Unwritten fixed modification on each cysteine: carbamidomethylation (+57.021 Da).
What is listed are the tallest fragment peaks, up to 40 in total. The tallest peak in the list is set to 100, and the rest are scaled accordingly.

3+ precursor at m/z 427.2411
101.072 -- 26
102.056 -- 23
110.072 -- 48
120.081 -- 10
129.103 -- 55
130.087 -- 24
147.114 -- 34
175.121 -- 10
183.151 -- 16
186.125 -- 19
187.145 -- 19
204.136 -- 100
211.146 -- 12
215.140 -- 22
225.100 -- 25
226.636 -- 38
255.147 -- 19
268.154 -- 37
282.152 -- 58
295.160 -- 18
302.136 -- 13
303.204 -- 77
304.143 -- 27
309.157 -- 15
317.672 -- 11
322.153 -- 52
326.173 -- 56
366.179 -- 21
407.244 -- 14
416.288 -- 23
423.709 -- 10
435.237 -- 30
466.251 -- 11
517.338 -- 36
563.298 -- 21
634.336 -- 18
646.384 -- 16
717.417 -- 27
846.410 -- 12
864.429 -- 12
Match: PSHLQAETLVGK - secure, 99%
PTMs: none
Calculated mass: 1278.6932 Da
Precursor mass error: +6.5 ppm
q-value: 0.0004
Precursor neutral mass: 1278.701 Da
Cleavage: one end was not made by the enzyme
Stretches of unproven order: P1-H3
Annotated peaks:
  101.072 immonium Q
  102.056 immonium E
  110.072 immonium H
  129.103 y1-H2O
  130.087 y1-NH3
  147.114 y1
  186.125 y2-H2O
  187.145 internal-TL-CO
  204.136 y2
  215.140 internal-TL
  225.100 internal-SH
  282.152 b5^2+
  302.136 internal-AET
  303.204 y3
  304.143 b3-H2O
  309.157 b6-NH3^2+
  317.672 b6^2+
  322.153 b3
  407.244 a4
  416.288 y4
  423.709 b8-H2O^2+
  435.237 b4
  466.251 internal-SHLQ
  517.338 y5
  563.298 b5
  634.336 b6
  646.384 y6
  717.417 y7
  846.410 b8-H2O
  864.429 b8

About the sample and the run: Experimental condition: run type: standard; material: synthetic tryptic peptide pool. Acquisition details: instrument Orbitrap Fusion ETD, fragmentation HCD. The peptides are synthetic standards.